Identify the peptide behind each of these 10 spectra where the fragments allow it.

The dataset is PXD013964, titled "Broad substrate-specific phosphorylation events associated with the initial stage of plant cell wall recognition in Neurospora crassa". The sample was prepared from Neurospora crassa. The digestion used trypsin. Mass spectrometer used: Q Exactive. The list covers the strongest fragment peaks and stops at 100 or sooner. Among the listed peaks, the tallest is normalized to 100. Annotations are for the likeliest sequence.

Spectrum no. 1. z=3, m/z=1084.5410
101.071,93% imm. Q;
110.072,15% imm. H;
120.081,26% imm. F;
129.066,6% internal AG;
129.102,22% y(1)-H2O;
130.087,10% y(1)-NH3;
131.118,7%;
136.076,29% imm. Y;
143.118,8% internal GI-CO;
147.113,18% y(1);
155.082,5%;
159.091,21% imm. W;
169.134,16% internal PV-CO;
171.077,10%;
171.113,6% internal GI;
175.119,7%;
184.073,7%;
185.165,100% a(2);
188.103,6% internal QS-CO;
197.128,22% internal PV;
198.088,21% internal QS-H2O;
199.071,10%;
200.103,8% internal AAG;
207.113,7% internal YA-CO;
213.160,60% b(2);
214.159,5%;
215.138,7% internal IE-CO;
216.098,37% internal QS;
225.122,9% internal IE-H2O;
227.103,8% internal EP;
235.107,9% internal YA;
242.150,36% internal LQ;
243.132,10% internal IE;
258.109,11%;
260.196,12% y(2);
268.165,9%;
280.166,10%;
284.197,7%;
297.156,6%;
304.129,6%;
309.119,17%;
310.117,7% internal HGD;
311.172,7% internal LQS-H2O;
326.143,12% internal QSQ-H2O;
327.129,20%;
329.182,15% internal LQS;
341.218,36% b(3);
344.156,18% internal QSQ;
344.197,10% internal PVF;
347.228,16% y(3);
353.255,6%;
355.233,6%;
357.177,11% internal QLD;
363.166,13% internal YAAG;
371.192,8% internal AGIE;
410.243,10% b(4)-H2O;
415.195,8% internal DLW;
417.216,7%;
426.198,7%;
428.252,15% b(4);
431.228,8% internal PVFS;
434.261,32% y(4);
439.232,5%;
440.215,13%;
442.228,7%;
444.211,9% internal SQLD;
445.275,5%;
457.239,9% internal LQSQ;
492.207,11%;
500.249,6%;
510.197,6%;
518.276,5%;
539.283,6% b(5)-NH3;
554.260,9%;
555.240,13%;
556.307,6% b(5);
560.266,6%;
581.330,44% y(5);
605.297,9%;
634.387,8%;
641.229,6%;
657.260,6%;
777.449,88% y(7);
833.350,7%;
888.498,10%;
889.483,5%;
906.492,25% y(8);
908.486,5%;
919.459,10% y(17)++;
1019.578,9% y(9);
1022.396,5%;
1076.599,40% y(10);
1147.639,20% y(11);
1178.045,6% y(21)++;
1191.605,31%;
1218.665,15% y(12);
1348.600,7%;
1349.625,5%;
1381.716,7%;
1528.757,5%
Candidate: VLQSQLDLWMAEHGDFYAAGIEPVFSSLK
Probability correct: 99%
Monoisotopic mass: 3250.6009 Da | Precursor mass error: +0.1 ppm | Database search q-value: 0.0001 | Protein's organism: Neurospora crassa | Precursor neutral mass: 3250.601 Da | Stretches of unproven order: V1-L2, L6-L8, W9-E12, H13-Y17, P23-V24

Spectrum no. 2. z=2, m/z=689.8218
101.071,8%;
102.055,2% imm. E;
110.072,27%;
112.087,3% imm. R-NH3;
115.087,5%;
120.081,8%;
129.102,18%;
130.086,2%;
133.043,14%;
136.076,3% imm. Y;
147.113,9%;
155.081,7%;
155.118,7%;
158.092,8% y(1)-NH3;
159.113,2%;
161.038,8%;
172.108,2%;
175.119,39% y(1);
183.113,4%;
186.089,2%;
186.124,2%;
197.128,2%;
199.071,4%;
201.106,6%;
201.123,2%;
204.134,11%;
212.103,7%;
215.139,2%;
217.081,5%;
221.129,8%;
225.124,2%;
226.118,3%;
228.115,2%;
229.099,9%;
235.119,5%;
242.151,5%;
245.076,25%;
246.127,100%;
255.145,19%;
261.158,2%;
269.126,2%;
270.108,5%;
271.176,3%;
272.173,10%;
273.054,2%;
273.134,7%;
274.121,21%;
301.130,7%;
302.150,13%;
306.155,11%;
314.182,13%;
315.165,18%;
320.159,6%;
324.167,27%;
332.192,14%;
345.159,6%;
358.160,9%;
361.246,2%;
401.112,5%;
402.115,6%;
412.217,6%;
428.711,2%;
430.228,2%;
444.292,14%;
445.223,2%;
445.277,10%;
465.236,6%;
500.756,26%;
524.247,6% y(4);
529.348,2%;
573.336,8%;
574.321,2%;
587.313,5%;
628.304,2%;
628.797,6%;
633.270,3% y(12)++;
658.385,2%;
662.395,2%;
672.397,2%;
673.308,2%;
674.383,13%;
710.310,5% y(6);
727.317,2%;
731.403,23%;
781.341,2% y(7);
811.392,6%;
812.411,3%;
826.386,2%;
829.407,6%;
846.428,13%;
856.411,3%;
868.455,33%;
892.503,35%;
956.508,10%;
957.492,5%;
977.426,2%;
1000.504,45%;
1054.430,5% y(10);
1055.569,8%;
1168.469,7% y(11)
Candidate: IPNGESAADAYDR
Probability correct: 90%
Monoisotopic mass: 1377.6161 Da | Precursor mass error: +9.4 ppm | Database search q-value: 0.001 | Protein's organism: Neurospora crassa | Precursor neutral mass: 1377.629 Da | Stretches of unproven order: G4-S6, A8-D9, A10-D12

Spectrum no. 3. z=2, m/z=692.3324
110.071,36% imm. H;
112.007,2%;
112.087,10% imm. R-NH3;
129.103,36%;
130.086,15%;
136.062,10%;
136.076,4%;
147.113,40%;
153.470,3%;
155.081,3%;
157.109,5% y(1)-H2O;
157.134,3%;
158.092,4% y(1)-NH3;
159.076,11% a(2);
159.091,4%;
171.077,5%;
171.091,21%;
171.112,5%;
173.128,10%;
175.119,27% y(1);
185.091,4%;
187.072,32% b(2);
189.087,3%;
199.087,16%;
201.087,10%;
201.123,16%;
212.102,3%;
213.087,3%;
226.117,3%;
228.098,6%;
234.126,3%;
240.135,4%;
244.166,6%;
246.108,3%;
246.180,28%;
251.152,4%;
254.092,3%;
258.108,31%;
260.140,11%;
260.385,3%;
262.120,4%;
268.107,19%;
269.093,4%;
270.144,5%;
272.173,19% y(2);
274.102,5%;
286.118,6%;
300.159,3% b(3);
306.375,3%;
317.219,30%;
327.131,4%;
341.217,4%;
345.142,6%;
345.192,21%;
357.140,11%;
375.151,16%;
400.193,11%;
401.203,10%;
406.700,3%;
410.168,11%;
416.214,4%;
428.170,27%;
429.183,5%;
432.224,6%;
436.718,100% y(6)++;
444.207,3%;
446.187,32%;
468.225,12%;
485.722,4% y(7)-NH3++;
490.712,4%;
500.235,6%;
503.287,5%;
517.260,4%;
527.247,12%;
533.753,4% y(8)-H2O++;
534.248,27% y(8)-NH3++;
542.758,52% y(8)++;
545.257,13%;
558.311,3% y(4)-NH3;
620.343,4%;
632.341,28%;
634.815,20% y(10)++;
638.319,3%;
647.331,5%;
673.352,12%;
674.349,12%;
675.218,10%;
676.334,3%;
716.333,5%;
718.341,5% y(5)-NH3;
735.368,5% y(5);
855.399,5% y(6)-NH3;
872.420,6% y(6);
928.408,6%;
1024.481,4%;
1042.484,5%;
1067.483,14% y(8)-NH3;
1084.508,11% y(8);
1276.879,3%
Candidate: DAIPDHC(+57.02)FRPR
Probability correct: 99%
Monoisotopic mass: 1382.6514 Da | Precursor mass error: -0.8 ppm | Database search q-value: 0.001 | Protein's organism: Neurospora crassa | Precursor neutral mass: 1382.650 Da | Stretches of unproven order: P4-D5, C7-R9

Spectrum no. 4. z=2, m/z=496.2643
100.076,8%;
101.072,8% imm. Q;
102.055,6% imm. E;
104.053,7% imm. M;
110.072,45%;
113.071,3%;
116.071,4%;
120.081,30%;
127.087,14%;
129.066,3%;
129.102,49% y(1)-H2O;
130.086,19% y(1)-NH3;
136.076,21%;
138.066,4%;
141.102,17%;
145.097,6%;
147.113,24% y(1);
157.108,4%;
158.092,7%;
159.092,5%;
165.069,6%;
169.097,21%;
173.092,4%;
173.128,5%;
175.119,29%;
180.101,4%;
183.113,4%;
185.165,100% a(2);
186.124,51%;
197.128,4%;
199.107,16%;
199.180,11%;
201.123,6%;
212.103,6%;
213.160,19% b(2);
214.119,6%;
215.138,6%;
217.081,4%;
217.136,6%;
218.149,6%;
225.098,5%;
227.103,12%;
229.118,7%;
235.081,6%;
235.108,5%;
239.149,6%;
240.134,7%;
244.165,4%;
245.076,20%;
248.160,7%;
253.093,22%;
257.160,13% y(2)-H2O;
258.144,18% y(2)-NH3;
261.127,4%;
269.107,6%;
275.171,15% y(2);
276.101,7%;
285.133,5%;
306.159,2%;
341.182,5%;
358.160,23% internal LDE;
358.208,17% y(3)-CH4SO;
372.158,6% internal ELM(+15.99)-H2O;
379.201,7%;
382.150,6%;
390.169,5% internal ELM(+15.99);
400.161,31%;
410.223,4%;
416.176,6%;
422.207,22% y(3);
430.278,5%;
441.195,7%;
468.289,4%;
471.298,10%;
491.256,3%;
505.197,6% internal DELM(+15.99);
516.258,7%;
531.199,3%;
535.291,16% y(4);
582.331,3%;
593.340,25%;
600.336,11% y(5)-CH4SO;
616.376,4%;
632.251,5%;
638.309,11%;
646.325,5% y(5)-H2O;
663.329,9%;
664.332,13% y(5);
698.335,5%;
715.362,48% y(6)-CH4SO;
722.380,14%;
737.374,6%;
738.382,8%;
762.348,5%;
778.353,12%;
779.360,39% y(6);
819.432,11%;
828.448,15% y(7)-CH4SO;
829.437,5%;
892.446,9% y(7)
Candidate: VLDELM(+15.99)QK
Probability correct: 90%
Monoisotopic mass: 990.5056 Da | Precursor mass error: +8.5 ppm | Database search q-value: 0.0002 | Protein's organism: Neurospora crassa | Precursor neutral mass: 990.514 Da | Stretches of unproven order: none

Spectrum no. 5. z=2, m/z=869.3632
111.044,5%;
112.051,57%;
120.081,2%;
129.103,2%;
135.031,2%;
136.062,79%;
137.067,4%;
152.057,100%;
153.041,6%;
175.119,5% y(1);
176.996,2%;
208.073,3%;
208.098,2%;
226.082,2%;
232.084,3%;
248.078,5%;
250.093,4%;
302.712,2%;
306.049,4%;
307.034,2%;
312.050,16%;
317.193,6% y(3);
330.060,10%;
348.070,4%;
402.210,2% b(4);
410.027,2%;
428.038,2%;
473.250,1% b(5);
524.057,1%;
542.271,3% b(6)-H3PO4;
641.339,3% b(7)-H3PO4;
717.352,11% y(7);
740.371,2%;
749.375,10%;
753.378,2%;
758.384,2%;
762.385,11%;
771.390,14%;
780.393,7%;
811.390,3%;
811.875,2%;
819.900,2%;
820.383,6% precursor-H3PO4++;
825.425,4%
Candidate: SASRAS(+79.97)VTT(+79.97)PTSDAAR
Probability correct: 55%
Lower-ranked matches: SASRAS(+79.97)VT(+79.97)TPTSDAAR (20%); SASRASVT(+79.97)T(+79.97)PTSDAAR (5%)
Precursor neutral mass: 1736.712 Da

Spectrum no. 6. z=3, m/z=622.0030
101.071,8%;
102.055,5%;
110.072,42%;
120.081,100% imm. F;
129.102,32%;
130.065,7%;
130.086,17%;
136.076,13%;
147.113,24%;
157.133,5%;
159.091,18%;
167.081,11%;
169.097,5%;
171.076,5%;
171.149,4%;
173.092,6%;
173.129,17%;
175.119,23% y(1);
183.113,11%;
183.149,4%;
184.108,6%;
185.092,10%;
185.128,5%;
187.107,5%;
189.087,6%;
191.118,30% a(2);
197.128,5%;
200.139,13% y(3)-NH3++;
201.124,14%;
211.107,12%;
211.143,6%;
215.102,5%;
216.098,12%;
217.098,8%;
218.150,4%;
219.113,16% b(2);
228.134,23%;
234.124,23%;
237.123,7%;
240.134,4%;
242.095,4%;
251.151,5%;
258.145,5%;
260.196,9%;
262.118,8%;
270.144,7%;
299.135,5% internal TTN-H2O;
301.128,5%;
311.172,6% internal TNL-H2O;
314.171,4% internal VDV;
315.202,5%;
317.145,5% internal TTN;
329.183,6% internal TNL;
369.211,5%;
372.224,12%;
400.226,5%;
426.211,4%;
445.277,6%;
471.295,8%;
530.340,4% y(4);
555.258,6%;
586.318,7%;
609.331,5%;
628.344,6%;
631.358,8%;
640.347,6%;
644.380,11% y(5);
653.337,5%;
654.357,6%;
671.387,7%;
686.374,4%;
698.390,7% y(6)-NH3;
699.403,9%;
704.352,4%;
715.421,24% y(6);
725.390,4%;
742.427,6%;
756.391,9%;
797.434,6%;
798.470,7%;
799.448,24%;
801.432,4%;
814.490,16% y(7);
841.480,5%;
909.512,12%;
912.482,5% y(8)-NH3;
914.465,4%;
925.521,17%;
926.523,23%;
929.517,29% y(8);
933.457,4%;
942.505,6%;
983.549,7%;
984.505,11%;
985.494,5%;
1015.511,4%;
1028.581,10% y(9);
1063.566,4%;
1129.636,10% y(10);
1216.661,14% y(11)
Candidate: FATTNLSTVDVANNLKR
Probability correct: 99%
Monoisotopic mass: 1862.9850 Da | Precursor mass error: +1.1 ppm | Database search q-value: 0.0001 | Protein's organism: Neurospora crassa | Precursor neutral mass: 1862.987 Da | Stretches of unproven order: F1-A2, T3-L6, N14-K16

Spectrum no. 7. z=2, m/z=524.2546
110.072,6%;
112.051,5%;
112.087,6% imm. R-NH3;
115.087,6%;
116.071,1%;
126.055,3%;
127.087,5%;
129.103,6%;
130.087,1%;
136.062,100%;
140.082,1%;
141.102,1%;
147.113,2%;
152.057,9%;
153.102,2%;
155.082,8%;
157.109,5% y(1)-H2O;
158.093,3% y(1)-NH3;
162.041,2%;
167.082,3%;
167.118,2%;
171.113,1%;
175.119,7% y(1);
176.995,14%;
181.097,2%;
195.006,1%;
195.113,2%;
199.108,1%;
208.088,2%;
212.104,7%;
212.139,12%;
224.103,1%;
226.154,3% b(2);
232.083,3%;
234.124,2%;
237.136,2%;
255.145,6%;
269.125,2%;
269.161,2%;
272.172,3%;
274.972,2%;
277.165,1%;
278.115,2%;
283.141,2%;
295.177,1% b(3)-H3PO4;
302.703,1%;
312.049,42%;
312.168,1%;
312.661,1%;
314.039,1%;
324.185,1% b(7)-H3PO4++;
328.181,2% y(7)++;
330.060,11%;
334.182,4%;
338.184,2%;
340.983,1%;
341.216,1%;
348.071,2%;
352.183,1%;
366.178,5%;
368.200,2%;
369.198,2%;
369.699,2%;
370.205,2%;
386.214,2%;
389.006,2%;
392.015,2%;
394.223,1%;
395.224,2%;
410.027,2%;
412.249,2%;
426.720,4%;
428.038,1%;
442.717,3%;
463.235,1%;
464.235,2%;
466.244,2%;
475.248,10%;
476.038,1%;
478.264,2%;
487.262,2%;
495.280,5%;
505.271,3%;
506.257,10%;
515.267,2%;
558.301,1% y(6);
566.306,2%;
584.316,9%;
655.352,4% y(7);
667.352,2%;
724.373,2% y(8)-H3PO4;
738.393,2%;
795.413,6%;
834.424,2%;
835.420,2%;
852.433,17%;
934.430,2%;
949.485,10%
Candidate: KPS(+79.97)PPSAAGR
Probability correct: 90%
Monoisotopic mass: 1046.4910 Da | Precursor mass error: +3.5 ppm | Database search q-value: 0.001 | Protein's organism: Neurospora crassa | Precursor neutral mass: 1046.495 Da | Stretches of unproven order: K1-P2, P5-G9

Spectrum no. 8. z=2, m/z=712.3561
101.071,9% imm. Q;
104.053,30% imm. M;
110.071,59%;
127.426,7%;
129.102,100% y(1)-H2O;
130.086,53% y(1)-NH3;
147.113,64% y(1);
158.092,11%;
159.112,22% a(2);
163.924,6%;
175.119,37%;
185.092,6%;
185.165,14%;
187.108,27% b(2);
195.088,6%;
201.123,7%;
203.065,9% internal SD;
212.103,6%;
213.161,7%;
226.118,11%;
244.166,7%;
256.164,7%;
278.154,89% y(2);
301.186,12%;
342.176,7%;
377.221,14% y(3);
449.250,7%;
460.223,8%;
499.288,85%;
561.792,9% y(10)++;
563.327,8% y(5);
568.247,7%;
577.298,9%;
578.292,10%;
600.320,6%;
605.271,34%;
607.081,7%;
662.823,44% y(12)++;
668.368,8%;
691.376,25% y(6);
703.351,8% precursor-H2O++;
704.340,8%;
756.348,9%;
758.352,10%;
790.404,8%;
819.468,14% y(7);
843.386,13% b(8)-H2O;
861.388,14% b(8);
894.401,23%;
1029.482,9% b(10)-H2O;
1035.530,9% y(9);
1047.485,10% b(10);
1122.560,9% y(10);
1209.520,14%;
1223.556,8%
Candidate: VSDSTDKQSVVMK
Probability correct: 99%
Monoisotopic mass: 1422.7024 Da | Precursor mass error: -3.4 ppm | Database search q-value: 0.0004 | Protein's organism: Neurospora crassa | Precursor neutral mass: 1422.698 Da | Stretches of unproven order: T5-D6, S9-V10

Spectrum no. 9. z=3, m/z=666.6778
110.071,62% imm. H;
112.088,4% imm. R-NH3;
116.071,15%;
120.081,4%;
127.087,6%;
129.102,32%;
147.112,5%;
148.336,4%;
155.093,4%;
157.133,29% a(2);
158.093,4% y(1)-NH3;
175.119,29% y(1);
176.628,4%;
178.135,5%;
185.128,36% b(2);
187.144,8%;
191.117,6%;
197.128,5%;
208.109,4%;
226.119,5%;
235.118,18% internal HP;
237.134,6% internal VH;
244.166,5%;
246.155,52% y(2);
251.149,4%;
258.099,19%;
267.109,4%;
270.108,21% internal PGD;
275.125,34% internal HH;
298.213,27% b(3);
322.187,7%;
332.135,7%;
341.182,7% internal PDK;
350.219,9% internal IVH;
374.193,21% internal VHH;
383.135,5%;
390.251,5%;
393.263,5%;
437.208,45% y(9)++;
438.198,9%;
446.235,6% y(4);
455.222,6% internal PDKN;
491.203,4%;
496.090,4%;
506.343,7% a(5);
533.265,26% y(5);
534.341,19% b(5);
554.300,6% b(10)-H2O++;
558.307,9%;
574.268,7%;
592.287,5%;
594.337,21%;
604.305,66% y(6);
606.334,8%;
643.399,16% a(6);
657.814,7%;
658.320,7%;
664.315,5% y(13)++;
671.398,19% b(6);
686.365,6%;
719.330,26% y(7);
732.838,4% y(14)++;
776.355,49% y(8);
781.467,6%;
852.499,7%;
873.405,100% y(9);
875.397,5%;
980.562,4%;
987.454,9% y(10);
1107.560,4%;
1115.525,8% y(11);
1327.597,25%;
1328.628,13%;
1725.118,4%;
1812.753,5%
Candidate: LAIVHHPDKNPGDASAEAR
Probability correct: 99%
Monoisotopic mass: 1997.0079 Da | Precursor mass error: +1.8 ppm | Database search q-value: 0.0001 | Protein's organism: Neurospora crassa | Precursor neutral mass: 1997.012 Da | Stretches of unproven order: L1-A2, V4-H5, P7-D8, A16-E17

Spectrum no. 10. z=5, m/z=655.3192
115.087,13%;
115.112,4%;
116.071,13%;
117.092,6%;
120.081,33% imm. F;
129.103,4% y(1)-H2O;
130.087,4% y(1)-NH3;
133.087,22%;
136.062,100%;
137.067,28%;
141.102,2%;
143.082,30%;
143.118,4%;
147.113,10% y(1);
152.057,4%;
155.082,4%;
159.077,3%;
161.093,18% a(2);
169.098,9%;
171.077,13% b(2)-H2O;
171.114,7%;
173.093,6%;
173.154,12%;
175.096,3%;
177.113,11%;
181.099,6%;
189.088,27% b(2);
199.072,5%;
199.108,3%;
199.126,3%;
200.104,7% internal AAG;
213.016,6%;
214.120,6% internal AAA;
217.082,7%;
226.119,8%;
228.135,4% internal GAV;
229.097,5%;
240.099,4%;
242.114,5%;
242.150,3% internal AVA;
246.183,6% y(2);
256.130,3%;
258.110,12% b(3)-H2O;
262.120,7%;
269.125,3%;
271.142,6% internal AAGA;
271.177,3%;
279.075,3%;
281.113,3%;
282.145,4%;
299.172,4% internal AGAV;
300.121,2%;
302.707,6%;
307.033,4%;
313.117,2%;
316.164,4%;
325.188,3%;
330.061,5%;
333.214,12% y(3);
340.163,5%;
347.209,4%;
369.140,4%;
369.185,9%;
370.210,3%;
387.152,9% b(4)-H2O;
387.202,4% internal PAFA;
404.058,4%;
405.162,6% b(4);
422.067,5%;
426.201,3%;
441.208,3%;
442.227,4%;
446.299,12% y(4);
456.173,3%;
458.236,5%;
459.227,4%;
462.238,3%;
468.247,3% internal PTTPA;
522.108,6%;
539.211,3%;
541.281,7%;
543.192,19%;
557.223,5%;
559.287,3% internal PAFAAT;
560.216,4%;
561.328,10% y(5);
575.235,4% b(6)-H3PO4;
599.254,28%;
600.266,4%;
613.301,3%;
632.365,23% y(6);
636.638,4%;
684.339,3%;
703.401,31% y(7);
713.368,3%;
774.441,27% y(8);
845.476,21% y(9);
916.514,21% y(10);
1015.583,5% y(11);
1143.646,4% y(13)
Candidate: STSEST(+79.97)PTPTTPAFAATATSAAGAVAAAAADLSVK
Probability correct: 30%
Lower-ranked matches: STSESTPTPTT(+79.97)PAFAATATSAAGAVAAAAADLSVK (20%); STSESTPT(+79.97)PTTPAFAATATSAAGAVAAAAADLSVK (20%); STSES(+79.97)TPTPTTPAFAATATSAAGAVAAAAADLSVK (5%)
Precursor neutral mass: 3271.560 Da